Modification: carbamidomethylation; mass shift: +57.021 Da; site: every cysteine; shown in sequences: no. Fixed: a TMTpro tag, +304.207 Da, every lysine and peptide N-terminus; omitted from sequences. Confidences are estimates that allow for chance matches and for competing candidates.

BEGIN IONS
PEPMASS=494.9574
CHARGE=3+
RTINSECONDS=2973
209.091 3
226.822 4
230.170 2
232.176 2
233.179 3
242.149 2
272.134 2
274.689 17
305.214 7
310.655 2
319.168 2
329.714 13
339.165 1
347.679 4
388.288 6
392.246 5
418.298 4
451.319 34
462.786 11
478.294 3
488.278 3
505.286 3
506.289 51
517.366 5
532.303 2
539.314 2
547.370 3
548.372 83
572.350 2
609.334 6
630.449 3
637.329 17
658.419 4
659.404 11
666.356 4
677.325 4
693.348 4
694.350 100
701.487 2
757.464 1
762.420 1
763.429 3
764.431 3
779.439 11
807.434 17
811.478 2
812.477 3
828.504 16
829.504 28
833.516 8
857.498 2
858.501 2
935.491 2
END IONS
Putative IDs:
#1 SNMGIQPK 0.99
Formula: C52[13C]14H113N13[15N]4O18S; Theoretical neutral mass: 1481.8521 Da; Intensity explained: 77%; Bond coverage: 7 of 7; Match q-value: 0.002; Species: Bdellovibrio bacteriovorus; Order not shown by the fragments: none
Assignments:
* 242.15 = int IQ
* 274.69 = y2^2+
* 305.21 = tag ion
* 392.25 = b1
* 451.32 = y1
* 478.29 = a2
* 488.28 = b2-18
* 506.29 = b2
* 548.37 = y2
* 609.33 = a3
* 637.33 = b3
* 658.42 = y3-18
* 659.40 = y3-17
* 666.36 = a4
* 677.33 = b4-17
* 694.35 = b4
* 779.44 = a5
* 807.43 = b5
* 829.50 = y5-17
* 935.49 = b6

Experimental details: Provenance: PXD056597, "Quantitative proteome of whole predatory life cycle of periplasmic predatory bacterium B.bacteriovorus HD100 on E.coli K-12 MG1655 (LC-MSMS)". Origin (species): Bdellovibrio bacteriovorus HD100. Digestion enzyme: trypsin. Measurements were performed with Orbitrap Fusion Lumos as the instrument.